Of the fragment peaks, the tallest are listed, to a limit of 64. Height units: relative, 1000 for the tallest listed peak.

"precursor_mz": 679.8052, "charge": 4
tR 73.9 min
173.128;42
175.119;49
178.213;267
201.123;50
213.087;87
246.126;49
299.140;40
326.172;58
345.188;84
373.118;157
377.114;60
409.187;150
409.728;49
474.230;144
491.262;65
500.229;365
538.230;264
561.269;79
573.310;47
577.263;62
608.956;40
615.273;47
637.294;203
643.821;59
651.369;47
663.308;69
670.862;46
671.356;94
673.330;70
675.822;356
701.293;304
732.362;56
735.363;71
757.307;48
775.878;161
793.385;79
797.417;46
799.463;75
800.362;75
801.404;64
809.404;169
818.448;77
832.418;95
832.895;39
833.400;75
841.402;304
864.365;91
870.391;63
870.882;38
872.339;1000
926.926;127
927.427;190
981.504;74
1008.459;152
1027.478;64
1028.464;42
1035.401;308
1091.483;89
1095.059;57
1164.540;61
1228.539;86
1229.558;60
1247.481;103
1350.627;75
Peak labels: int. SL-CO (173.128); y1 (175.119); int. SL (201.123); int. PD (213.087); int. PDI (326.172); y3-CH4SO (345.188); int. PC[Carbamidomethyl]D (373.118); y3 (409.187); y4-CH4SO (474.230); b4 (500.229); y4 (538.230); y14^3 (561.269); y5-CH4SO (637.294); y5 (701.293); y12^2 (735.363); b6 (757.307); y6-CH4SO (800.362); y14-CH4SO^2 (809.404); y14-NH3^2 (832.895); y14-NH3^2+i (833.400); y14^2 (841.402); b15^2 (870.391); b7 (872.339); b16^2 (926.926); b16^2+i (927.427); b17^2 (1008.459); y9-CH4SO (1027.478); b8 (1035.401); y9 (1091.483); y10-CH4SO (1164.540); y10 (1228.539); b10 (1247.481)
Potential peptides:
* C[Pyro-carbamidomethyl]SLRPC[Carbamidomethyl]DYPDIKHGGLYYESM[Oxidation]R: 0.70
* something else: 0.30

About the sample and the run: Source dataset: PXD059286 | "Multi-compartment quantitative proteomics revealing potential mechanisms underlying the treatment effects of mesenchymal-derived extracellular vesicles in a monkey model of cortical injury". The analysed material came from Macaca mulatta. Sample details: material: depleted plasma; health: cortical injury of primary motor cortex; time: 14 days after injury (before second infusion). The digestion used trypsin. The measurements used Orbitrap Fusion Lumos as the mass spectrometer and HCD for fragmentation.